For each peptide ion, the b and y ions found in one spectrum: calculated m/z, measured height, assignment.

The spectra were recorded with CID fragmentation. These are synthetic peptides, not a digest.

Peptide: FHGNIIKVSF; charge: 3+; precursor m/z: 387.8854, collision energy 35
143.071:1[b2 2+]  166.086:9[y1]  240.644:1[y4 2+]  253.118:2[y2]  285.135:8[b2]  285.145:8[b5 2+]  297.186:12[y5 2+]  341.687:43[b6 2+]
342.156:19[b3]  352.187:2[y3]  353.729:3[y6 2+]  405.735:1[b7 2+]  410.750:1[y7 2+]  439.261:1[y8 2+]  455.269:5[b8 2+]  456.199:7[b4]
480.282:100[y4]  498.785:53[b9 2+]  507.790:1[y9 2+]  569.283:42[b5]  593.366:27[y5]  682.367:2[b6]  706.450:1[y6]  810.462:1[b7]

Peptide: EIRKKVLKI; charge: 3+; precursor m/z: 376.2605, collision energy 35
132.102:6[y1]  187.144:1[y3 2+]  236.678:1[y4 2+]  243.134:1[b2]  260.197:3[y2]  264.169:1[b4 2+]  300.726:12[y5 2+]  328.216:12[b5 2+]
364.773:50[y6 2+]  373.281:1[y3]  399.235:1[b3]  434.292:6[b7 2+]  442.824:4[y7 2+]  472.349:9[y4]  498.340:100[b8 2+]  499.366:10[y8 2+]
527.330:8[b4]  600.444:2[y5]  655.425:1[b5]  754.493:1[b6]  867.577:1[b7]

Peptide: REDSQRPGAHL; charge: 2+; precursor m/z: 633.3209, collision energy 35
269.161:7[y2]  286.151:7[b2]  340.198:5[y3]  386.688:2[b6 2+]  401.178:91[b3]  463.726:3[b8 2+]  488.210:3[b4]  494.272:43[y5]
499.244:8[b9 2+]  567.774:100[b10 2+]  616.269:38[b5]  772.370:16[b6]  778.432:6[y7]  865.464:96[y8]  980.491:11[y9]  997.481:1[b9]
1109.533:10[y10]

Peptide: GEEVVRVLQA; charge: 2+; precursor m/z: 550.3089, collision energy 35
187.071:3[b2]  218.114:13[y2]  316.114:4[b3]  331.198:5[y3]  335.680:1[b6 2+]  343.221:1[y6 2+]  385.214:1[b7 2+]  415.182:7[b4]
430.266:5[y4]  441.756:10[b8 2+]  457.277:3[y8 2+]  505.785:100[b9 2+]  514.251:9[b5]  521.798:1[y9 2+]  586.367:14[y5]  670.352:9[b6]
685.436:13[y6]  769.420:12[b7]  784.504:5[y7]  882.504:45[b8]  913.547:3[y8]  1010.563:1[b9]

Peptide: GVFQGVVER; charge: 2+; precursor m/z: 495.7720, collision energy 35
157.097:2[b2]  175.119:3[y1]  280.164:1[y5 2+]  304.162:19[y2]  304.166:19[b3]  344.193:2[y6 2+]  403.230:22[y3]  417.727:100[y7 2+]
432.224:11[b4]  467.261:11[y8 2+]  489.246:2[b5]  502.298:4[y4]  559.320:43[y5]  588.314:10[b6]  687.378:22[y6]  687.382:22[b7]
816.425:4[b8]  834.447:14[y7]  933.515:1[y8]

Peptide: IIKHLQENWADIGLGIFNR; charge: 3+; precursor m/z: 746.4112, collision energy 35
227.175:1[b2]  275.161:1[y4 2+]  289.162:1[y2]  303.210:1[b5 2+]  303.672:1[y5 2+]  355.270:1[b3]  360.214:1[y6 2+]  367.240:1[b6 2+]
431.761:1[b7 2+]  436.230:15[y3]  445.266:6[y8 2+]  492.329:2[b4]  538.298:4[y10 2+]  549.314:15[y4]  581.822:14[b9 2+]  605.413:9[b5]
606.336:52[y5]  617.341:26[b10 2+]  631.338:4[y11 2+]  674.854:52[b11 2+]  719.420:31[y6]  731.396:100[b12 2+]  733.472:28[b6]  752.881:2[y13 2+]
759.907:24[b13 2+]  776.441:62[y7]  816.449:72[b14 2+]  816.910:72[y14 2+]  844.960:13[b15 2+]  862.515:7[b7]  873.452:10[y15 2+]  889.525:19[y8]
901.502:35[b16 2+]  941.982:10[y16 2+]  975.036:12[b17 2+]  976.557:7[b8]  1004.552:26[y9]  1006.029:42[y17 2+]  1032.057:6[b18 2+]  1075.589:14[y10]
1162.637:1[b9]  1233.674:2[b10]  1261.669:2[y11]  1348.701:1[b11]  1375.712:1[y12]  1461.785:1[b12]  1518.806:1[b13]

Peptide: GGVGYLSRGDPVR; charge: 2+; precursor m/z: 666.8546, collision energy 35
214.119:1[b3]  271.140:1[b4]  274.187:1[y2]  350.198:1[y6 2+]  371.240:64[y3]  393.714:1[y7 2+]  424.225:1[b9 2+]  434.203:1[b5]
450.257:1[y8 2+]  486.267:1[y4]  530.265:1[b11 2+]  531.788:1[y9 2+]  543.289:2[y5]  547.287:1[b6]  560.299:1[y10 2+]  579.799:1[b12 2+]
638.344:1[y12 2+]  699.390:1[y6]  786.422:1[y7]  790.421:1[b8]  847.442:1[b9]  899.506:1[y8]  962.469:100[b10]  1059.522:1[b11]
1062.569:1[y9]  1119.591:1[y10]  1158.590:4[b12]

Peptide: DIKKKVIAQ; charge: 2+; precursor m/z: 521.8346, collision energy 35
147.076:1[y1]  218.114:6[y2]  229.118:4[b2]  243.158:1[b4 2+]  307.205:1[b5 2+]  331.198:2[y3]  343.732:1[y6 2+]  357.213:3[b3]
407.779:50[y7 2+]  413.281:15[b7 2+]  430.266:2[y4]  448.800:39[b8 2+]  464.321:100[y8 2+]  485.308:4[b4]  558.361:13[y5]  613.403:4[b5]
686.456:33[y6]  712.472:7[b6]  814.551:14[y7]  825.556:17[b7]  896.593:11[b8]  927.635:1[y8]

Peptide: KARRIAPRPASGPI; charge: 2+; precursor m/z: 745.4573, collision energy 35
229.155:7[y2]  356.240:30[b3]  373.208:3[y4]  475.312:15[b8 2+]  512.342:20[b4]  541.298:57[y6]  559.357:14[b10 2+]  567.841:100[y11 2+]
602.873:2[b11 2+]  625.426:6[b5]  631.384:54[b12 2+]  645.891:38[y12 2+]  679.910:38[b13 2+]  681.410:32[y13 2+]  696.463:25[b6]  697.399:25[y7]
794.452:24[y8]  865.489:18[y9]  949.617:25[b8]  978.573:69[y10]  1117.707:15[b10]  1134.674:32[y11]

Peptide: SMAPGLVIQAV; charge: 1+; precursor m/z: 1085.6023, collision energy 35
317.182:1[y3]  387.170:1[b4]  430.266:1[y4]  529.334:3[y5]  557.275:2[b6]  642.419:1[y6]  656.344:23[b7]  699.440:1[y7]
769.428:29[b8]  796.493:100[y8]  867.530:34[y9]  897.486:45[b9]  968.523:72[b10]

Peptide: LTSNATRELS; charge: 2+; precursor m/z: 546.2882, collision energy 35
215.139:5[b2]  219.134:2[y2]  302.171:1[b3]  303.166:1[y5 2+]  348.177:1[y3]  372.704:2[b7 2+]  395.706:1[y7 2+]  416.214:1[b4]
437.225:16[b8 2+]  439.222:3[y8 2+]  487.251:5[b5]  489.746:2[y9 2+]  493.767:100[b9 2+]  504.278:4[y4]  588.299:1[b6]  605.325:11[y5]
676.362:5[y6]  744.400:7[b7]  790.405:3[y7]  873.442:23[b8]  877.437:19[y8]  978.485:1[y9]  986.527:3[b9]

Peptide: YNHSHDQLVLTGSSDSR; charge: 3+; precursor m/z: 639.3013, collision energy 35
189.093:1[y3 2+]  251.606:1[b4 2+]  262.151:11[y2]  276.125:1[y5 2+]  278.114:1[b2]  304.635:1[y6 2+]  320.135:1[b5 2+]  355.159:2[y7 2+]
377.178:4[y3]  411.701:4[y8 2+]  415.172:1[b3]  441.678:7[b7 2+]  461.235:1[y9 2+]  464.210:6[y4]  498.220:35[b8 2+]  502.204:1[b4]
517.777:2[y10 2+]  547.754:100[b9 2+]  551.242:15[y5]  581.807:3[y11 2+]  604.296:84[b10 2+]  608.263:60[y6]  654.820:49[b11 2+]  683.331:12[b12 2+]
709.311:49[y7]  726.847:10[b13 2+]  751.366:1[y14 2+]  754.290:3[b6]  770.363:11[b14 2+]  819.895:9[y15 2+]  822.395:39[y8]  827.876:16[b15 2+]
871.392:2[b16 2+]  876.917:1[y16 2+]  882.349:2[b7]  921.464:7[y9]  995.433:3[b8]  1034.548:1[y10]  1094.501:7[b9]  1207.585:1[b10]
1308.633:1[b11]

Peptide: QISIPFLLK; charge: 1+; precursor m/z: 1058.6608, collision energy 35
329.182:1[b3]  373.281:4[y3]  442.266:1[b4]  520.349:1[y4]  539.319:1[b5]  617.402:100[y5]  686.387:2[b6]  730.486:5[y6]
799.471:4[b7]  817.518:16[y7]  912.555:4[b8]  930.602:2[y8]